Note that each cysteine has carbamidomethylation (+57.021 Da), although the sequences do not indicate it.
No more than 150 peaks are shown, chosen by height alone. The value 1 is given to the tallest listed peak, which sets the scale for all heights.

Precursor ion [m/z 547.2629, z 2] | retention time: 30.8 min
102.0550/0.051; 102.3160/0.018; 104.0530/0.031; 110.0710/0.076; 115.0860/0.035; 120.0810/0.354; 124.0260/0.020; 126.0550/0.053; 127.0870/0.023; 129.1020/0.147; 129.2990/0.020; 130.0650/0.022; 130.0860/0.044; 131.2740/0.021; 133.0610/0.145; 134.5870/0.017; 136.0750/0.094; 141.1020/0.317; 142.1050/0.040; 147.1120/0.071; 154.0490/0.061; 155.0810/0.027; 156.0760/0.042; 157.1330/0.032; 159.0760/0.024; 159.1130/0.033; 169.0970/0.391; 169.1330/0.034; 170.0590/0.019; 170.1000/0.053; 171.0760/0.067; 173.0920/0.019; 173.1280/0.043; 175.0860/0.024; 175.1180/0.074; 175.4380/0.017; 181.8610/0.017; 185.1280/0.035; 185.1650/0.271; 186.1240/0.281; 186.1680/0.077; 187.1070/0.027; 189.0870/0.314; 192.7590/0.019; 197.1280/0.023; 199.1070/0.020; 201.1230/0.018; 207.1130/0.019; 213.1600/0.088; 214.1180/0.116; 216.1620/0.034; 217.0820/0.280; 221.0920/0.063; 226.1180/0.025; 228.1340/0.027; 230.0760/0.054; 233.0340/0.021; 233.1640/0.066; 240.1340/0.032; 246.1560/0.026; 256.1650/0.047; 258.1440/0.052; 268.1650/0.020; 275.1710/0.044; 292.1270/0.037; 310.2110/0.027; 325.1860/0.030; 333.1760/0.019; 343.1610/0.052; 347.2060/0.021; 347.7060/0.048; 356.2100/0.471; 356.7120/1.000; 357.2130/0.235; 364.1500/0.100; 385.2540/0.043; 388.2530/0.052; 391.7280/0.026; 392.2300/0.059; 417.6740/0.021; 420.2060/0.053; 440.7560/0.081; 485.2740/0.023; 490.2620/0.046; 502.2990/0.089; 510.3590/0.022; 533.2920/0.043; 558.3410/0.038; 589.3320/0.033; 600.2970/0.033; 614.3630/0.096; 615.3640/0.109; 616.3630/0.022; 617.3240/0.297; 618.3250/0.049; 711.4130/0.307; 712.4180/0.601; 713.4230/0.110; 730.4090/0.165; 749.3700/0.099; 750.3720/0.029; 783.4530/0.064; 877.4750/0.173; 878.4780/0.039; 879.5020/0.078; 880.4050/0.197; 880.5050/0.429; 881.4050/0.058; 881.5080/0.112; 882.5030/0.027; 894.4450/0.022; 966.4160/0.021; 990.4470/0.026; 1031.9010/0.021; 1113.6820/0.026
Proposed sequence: NVMSELSGEK
ID confidence: probable
Precursor error: -0.8 ppm
Share of listed intensity explained: 12%
Organism: Mycobacterium tuberculosis
Precursor neutral mass: 1092.511 Da
Peak assignments: 147.1120 = y1 | 333.1760 = y3 | 420.2060 = y4 | 533.2920 = y5 | 749.3700 = y7 | 880.4050 = y8 | 214.1180 = b2 | 129.1020 = y1-H2O | 130.0860 = y1-NH3 | 258.1440 = y2-H2O | 186.1240 = a2 | 102.0550 = Imm-E | 104.0530 = Imm-M | 750.3720 = y7+i | 881.4050 = y8+i

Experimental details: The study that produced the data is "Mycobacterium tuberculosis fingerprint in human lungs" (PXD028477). The study's record names Homo sapiens and Mycobacterium tuberculosis H37Rv. Experimental condition: material: exhaled breath condensate; extract: total protein, trypsin digest. Digestion was done with trypsin. The instrument in this experiment was Q Exactive HF-X.